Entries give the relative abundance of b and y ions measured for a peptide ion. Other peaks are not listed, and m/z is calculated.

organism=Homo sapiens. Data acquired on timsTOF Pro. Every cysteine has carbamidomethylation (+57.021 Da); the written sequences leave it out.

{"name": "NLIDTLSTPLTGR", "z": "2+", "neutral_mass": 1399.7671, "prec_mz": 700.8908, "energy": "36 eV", "MZ": [543.325, 557.293, 644.373, 670.377, 731.405, 757.409, 844.489, 945.536, 1060.563, 1173.647], "intensity": [100, 62, 55, 36, 76, 37, 56, 43, 56, 66], "label": ["y5", "b5", "y6", "b6", "y7", "b7", "y8", "y9", "y10", "y11"]}

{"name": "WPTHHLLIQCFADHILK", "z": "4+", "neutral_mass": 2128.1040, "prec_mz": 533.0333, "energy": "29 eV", "MZ": [373.281, 510.340, 522.246, 625.367, 659.305, 696.404, 810.393, 843.472, 885.473, 1003.503], "intensity": [63, 76, 100, 52, 56, 56, 69, 83, 62, 59], "label": ["y3", "y4", "b4", "y5", "b5", "y6", "b13++", "y7", "b7", "y8"]}

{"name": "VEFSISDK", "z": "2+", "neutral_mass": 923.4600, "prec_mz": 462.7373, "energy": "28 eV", "MZ": [349.172, 376.187, 462.256, 463.219, 549.288, 696.356, 825.399], "intensity": [100, 63, 39, 42, 46, 29, 45], "label": ["y3", "b3", "y4", "b4", "y5", "y6", "y7"]}

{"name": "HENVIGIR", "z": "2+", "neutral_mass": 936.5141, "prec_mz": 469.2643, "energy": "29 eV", "MZ": [267.109, 345.224, 381.152, 458.309, 480.220, 557.377, 593.304, 650.326, 671.420, 763.410, 800.462], "intensity": [54, 42, 18, 32, 38, 38, 12, 24, 100, 16, 87], "label": ["b2", "y3", "b3", "y4", "b4", "y5", "b5", "b6", "y6", "b7", "y7"]}

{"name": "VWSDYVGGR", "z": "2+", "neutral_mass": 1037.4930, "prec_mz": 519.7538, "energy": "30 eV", "MZ": [286.155, 289.162, 388.230, 488.214, 551.294, 651.277, 666.321, 750.346, 753.353, 939.432], "intensity": [3, 5, 5, 8, 27, 4, 14, 3, 100, 14], "label": ["b2", "y3", "y4", "b4", "y5", "b5", "y6", "b6", "y7", "y8"]}

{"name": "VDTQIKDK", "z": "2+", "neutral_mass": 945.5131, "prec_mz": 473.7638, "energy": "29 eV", "MZ": [215.103, 262.140, 390.235, 503.319, 631.377, 732.425, 847.452], "intensity": [73, 83, 60, 100, 74, 82, 44], "label": ["b2", "y2", "y3", "y4", "y5", "y6", "y7"]}

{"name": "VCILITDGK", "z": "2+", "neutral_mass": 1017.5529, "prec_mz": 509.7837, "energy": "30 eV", "MZ": [319.161, 420.209, 533.293, 646.377, 759.461, 919.492], "intensity": [81, 48, 72, 100, 51, 20], "label": ["y3", "y4", "y5", "y6", "y7", "y8"]}

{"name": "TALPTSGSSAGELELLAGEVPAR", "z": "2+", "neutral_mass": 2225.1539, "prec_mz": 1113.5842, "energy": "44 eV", "MZ": [343.209, 442.277, 571.309, 628.330, 628.341, 699.378, 715.362, 802.394, 812.462, 1054.589, 1059.495, 1167.673, 1353.737, 1414.706, 1655.849], "intensity": [78, 57, 40, 52, 62, 46, 80, 100, 51, 73, 58, 22, 75, 39, 38], "label": ["y3", "y4", "b6", "b7", "y6", "y7", "b8", "b9", "y8", "y10", "b12", "y11", "y13", "b15", "b18"]}

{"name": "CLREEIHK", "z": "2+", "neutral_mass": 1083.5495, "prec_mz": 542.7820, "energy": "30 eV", "MZ": [274.122, 284.172, 397.256, 430.223, 526.298, 655.341, 688.308, 801.392, 811.442, 938.451], "intensity": [47, 53, 34, 30, 51, 52, 75, 100, 24, 64], "label": ["b2", "y2", "y3", "b3", "y4", "y5", "b5", "b6", "y6", "b7"]}

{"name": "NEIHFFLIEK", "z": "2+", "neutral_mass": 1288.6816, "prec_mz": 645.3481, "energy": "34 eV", "MZ": [244.093, 357.177, 641.304, 933.519, 1046.603], "intensity": [41, 100, 42, 37, 23], "label": ["b2", "b3", "b5", "y7", "y8"]}

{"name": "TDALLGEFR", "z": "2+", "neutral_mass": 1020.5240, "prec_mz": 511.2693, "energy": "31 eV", "MZ": [217.082, 288.119, 322.187, 451.230, 508.251, 621.336, 734.420, 805.457, 847.420, 920.484], "intensity": [38, 92, 49, 19, 66, 100, 61, 67, 42, 78], "label": ["b2", "b3", "y2", "y3", "y4", "y5", "y6", "y7", "b8", "y8"]}

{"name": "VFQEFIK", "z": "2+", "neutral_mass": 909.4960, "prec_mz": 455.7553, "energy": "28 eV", "MZ": [260.197, 375.203, 407.265, 504.245, 536.308, 664.366, 811.435], "intensity": [20, 16, 37, 27, 48, 82, 100], "label": ["y2", "b3", "y3", "b4", "y4", "y5", "y6"]}

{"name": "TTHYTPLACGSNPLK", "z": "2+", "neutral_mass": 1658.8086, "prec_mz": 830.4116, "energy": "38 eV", "MZ": [340.162, 357.250, 503.225, 604.273, 775.377, 846.414, 1045.477, 1056.551, 1157.598, 1320.662], "intensity": [39, 64, 34, 21, 12, 31, 28, 100, 19, 35], "label": ["b3", "y3", "b4", "b5", "y7", "y8", "b9", "y10", "y11", "y12"]}

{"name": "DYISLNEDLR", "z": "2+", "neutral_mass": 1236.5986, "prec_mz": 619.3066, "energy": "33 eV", "MZ": [279.098, 288.203, 403.230, 479.214, 532.273, 646.315, 759.400, 846.432, 959.516], "intensity": [40, 77, 33, 34, 39, 32, 56, 100, 48], "label": ["b2", "y2", "y3", "b4", "y4", "y5", "y6", "y7", "y8"]}